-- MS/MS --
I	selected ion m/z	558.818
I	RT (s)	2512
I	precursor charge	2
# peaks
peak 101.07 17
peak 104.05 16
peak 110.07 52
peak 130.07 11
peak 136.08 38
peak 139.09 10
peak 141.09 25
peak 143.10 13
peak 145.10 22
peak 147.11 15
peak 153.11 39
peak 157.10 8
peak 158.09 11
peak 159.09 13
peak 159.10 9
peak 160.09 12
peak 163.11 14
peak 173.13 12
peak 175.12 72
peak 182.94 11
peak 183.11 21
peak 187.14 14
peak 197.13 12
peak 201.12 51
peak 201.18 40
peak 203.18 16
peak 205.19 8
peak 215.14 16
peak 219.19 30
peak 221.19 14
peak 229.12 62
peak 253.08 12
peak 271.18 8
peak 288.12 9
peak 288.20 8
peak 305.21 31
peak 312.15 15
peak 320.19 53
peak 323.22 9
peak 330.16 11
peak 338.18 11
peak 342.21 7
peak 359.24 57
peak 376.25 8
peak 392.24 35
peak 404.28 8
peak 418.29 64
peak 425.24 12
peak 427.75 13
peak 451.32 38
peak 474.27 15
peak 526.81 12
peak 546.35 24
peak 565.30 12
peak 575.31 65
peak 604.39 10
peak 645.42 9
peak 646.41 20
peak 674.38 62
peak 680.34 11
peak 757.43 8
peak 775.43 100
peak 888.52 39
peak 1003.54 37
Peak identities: y1 = 175.12 | y2 = 288.20 | y3 = 359.24 | y4 = 474.27 | y5 = 575.31 | y6 = 674.38 | y7 = 775.43 | y8 = 888.52 | y9 = 1003.54 | b2 = 229.12 | b3 = 342.21 | y1-NH3 = 158.09 | y2-NH3 = 271.18 | b4-H2O = 425.24 | a2 = 201.12 | internal-IT-CO = 187.14 | internal-IT-H2O = 197.13 | internal-IT = 215.14 | internal-TDA = 288.12 | internal-DIT-H2O = 312.15 | internal-DIT = 330.16
Peptide: IDITVTDALR
Posterior probability: 99%
Mods: none; Molecular formula: C48H85N13O17; Precursor neutral mass: 1115.621 Da; Residues whose order the peaks leave open: none

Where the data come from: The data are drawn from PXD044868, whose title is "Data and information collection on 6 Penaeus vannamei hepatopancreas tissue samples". Organism: Penaeus vannamei. Proteins were digested with trypsin. Mass spectrometer used: Q Exactive HF.